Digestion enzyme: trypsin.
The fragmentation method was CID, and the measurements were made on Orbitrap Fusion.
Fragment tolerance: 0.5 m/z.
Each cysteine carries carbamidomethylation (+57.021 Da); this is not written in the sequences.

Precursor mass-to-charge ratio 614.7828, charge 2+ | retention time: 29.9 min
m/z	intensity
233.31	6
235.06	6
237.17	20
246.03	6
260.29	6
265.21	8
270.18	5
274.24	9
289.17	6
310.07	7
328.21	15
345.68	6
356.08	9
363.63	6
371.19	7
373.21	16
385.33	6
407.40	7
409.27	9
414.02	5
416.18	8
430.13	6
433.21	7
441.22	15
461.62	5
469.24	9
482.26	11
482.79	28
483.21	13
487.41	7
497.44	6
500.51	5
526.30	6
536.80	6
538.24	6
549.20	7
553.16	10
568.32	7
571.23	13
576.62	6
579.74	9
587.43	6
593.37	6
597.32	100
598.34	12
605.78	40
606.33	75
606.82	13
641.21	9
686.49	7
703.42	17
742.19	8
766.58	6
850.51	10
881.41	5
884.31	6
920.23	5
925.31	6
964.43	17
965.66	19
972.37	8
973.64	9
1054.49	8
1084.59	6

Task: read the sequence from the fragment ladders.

From precursor m/z 614.7828 and charge 2+, the neutral mass comes to 1227.551 Da.

y ions: C-terminus first, starting mass water plus a proton (19.018):
y2 274.24: +255.22 = maybe R + V; order not shown
y4 416.18: +141.94 = perhaps A + A
y5 487.41: +71.23 = A
y7 703.42: +216.01 = maybe D + T, or E + S; order not shown
y8 850.51: +147.09 = perhaps F, or M(+15.99)
y9 964.43: +113.92 = N
Subtract the last y ion from the whole peptide (MH+): 264.13 = maybe T + Y; order not shown

b ladder as read from the N-terminus, with a proton (1.007) as the base:
b2 265.21: +264.20 = maybe T + Y; order not shown
b4 526.30: +261.09 = maybe C(+57.02) + T, or F + N, or M(+15.99) + N; order not shown
b5 641.21: +114.91 = D
b6 742.19: +100.98 = T
b8 884.31: +142.12 = perhaps A + A
b10 1054.49: +170.18 = maybe A + V, or G + L/I; order not shown
MH+ less water exceeds the last b ion by 156.06, corresponding to R

The complement of y 416.18 lies 70.92 from b 884.31: A
The complement of y 274.24 lies 71.02 from b 884.31: A
The complement of y 274.24 lies 99.16 from b 1054.49: V

Partial sequence: [264.20 Da]N[147.09 Da]DTAAAVR.

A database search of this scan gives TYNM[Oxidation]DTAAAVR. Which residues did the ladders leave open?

264.20: TY, 264.111 by calculation
147.09: M[Oxidation], 147.035 by calculation
Peptide mass: 1227.555 Da (calculated).

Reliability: confident, 99%
Marked peaks:
237.17	a2
265.21	b2
274.24	y2
328.21	y3-NH3
416.18	y4
482.79	y9++
487.41	y5
526.30	b4
605.78	precursor-H2O++
641.21	b5
703.42	y7
742.19	b6
850.51	y8
884.31	b8
964.43	y9
1054.49	b10